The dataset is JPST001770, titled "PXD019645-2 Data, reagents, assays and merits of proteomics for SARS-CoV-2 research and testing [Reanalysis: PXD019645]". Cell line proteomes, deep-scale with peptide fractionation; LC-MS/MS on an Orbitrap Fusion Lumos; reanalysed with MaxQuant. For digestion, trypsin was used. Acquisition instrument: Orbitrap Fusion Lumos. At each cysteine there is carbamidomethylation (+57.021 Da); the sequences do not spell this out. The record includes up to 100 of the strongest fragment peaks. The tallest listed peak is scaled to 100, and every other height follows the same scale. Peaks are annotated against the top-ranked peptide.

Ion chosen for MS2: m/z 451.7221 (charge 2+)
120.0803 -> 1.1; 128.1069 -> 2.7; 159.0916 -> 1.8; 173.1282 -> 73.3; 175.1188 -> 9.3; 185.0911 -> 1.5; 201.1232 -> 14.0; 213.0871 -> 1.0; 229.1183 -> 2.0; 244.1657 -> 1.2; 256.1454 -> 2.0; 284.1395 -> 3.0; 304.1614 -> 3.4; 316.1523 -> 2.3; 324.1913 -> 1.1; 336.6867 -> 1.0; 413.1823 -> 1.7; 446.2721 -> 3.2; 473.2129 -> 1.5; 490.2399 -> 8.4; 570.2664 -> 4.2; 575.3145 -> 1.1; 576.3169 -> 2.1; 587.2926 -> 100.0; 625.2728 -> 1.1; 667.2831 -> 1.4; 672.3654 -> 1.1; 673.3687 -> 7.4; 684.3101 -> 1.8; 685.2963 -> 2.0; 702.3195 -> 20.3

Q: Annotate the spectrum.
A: 175.1188: y1, 304.1614: y2, 490.2399: y3, 587.2926: y4, 702.3195: y5, 201.1232: b2, 316.1523: b3, 473.2129: y3-NH3, 570.2664: y4-NH3, 684.3101: y5-H2O, 685.2963: y5-NH3, 173.1282: a2, 185.0911: DP-CO internal, 213.0871: DP internal, 229.1183: ID internal, 256.1454: PW-CO internal, 284.1395: PW internal, 413.1823: PWE internal, 159.0916: imm(W)

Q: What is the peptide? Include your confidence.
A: SIDPWER [99%]

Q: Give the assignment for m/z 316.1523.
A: m/z 316.1523, ion b3, the first 3 residues (SID), charge 1+.

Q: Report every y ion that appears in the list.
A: y1, y2, y3, y4 and y5.

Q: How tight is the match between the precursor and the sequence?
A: Referenced to the computed m/z of 451.7220, the error is +0.3 ppm.